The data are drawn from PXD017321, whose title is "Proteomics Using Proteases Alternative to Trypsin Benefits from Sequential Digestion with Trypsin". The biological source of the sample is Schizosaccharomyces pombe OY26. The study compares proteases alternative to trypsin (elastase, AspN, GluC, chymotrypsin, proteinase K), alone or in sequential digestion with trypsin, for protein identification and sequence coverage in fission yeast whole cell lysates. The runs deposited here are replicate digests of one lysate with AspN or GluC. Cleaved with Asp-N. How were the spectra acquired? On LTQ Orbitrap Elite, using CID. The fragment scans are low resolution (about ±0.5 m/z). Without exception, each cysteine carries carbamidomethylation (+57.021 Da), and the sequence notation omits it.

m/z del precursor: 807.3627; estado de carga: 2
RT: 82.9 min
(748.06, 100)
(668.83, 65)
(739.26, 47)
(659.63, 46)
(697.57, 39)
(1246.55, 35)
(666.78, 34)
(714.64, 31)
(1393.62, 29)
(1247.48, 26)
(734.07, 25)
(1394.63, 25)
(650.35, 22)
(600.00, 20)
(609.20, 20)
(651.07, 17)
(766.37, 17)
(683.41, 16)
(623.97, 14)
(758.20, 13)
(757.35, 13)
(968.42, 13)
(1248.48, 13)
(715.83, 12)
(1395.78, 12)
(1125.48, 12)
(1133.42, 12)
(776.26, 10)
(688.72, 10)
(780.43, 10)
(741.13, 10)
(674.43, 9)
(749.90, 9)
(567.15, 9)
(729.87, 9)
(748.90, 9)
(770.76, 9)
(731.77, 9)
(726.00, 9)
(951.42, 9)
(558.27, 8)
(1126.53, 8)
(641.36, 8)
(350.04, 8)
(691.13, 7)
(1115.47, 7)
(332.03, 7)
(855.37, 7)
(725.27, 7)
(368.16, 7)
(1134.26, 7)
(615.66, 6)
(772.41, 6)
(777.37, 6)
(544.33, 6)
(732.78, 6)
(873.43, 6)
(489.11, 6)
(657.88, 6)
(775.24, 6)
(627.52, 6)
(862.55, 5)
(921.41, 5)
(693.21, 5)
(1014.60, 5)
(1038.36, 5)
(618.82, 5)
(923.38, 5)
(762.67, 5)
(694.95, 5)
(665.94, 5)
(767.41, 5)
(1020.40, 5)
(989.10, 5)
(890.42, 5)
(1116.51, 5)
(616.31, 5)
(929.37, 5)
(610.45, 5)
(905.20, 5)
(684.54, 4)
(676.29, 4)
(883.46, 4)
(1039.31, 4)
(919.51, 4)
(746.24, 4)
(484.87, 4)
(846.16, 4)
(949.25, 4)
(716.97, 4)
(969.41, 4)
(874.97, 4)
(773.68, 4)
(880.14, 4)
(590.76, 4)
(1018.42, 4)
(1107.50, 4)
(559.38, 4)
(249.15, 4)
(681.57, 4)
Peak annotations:
* 368.16 = y3
* 757.35 = y6
* 951.42 = y8
* 1038.36 = y9
* 1125.48 = y10
* 749.90 = y13^2+
* 489.11 = b4
* 1133.42 = b10
* 1246.55 = b11
* 623.97 = b11^2+
* 1393.62 = b12
* 697.57 = b12^2+
* 748.06 = b13^2+
* 1020.40 = y9-H2O
* 1107.50 = y10-H2O
* 558.27 = b5-H2O
* 968.42 = b9-H2O
* 1115.47 = b10-H2O
* 739.26 = y6-H2O or b13-H2O^2+
* 559.38 = b5-H2O M+1
* 969.41 = b9-H2O M+1
* 1039.31 = y9 M+1
* 1116.51 = b10-H2O M+1
* 1126.53 = y10 M+1
* 1134.26 = b10 M+1
* 1247.48 = b11 M+1
* 1394.63 = b12 M+1
Possible sequences:
1. DYPISSGHEM[Oxidation]IFTT	99%
Explained intensity: 39%
Bond coverage: 9 of 13
Organism: Schizosaccharomyces pombe
Order not shown by the fragments: Y2-I4, G7-H8, E9-M10